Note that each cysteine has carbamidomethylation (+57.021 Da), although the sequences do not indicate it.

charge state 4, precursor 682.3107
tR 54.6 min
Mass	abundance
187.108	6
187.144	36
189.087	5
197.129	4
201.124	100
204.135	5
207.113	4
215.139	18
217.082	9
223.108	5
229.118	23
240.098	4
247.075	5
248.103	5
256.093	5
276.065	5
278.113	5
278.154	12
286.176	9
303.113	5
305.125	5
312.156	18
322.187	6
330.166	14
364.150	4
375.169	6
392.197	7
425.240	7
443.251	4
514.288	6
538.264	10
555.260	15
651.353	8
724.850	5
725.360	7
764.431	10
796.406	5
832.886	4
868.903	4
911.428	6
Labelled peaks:
278.154 y2
392.197 y3
555.260 y4
725.360 y6
796.406 y7
911.428 y8
724.850 y12 2+
832.886 y14 2+
229.118 b2
330.166 b3
443.251 b4
514.288 b5
375.169 y3-NH3
312.156 b3-H2O
425.240 b4-H2O
201.124 a2
187.144 IT-CO internal
189.087 SE-CO internal
197.129 IT-H2O internal
215.139 IT internal
217.082 SE internal
247.075 MD internal
276.065 DC internal
278.113 YN internal
286.176 TLA internal
303.113 CAA internal
364.150 SEF internal
538.264 FFDK internal
Suggested sequence: DITLAMDCAASEFFDKDAGIYNMK (almost certain, 99%)
Modified residues: only the fixed ones
Elemental formula: C118H180N28O40S3
Bonds covered: 12 of 23
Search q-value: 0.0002
From protein: Enolase (eno, A0A191W6B1)
Protein positions: 240-263
Organism: Vibrio anguillarum

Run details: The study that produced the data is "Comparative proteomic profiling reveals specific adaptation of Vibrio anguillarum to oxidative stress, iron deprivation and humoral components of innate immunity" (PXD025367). Source organism: Vibrio anguillarum. Cleaved with trypsin. Spectra were recorded on Q Exactive using HCD fragmentation.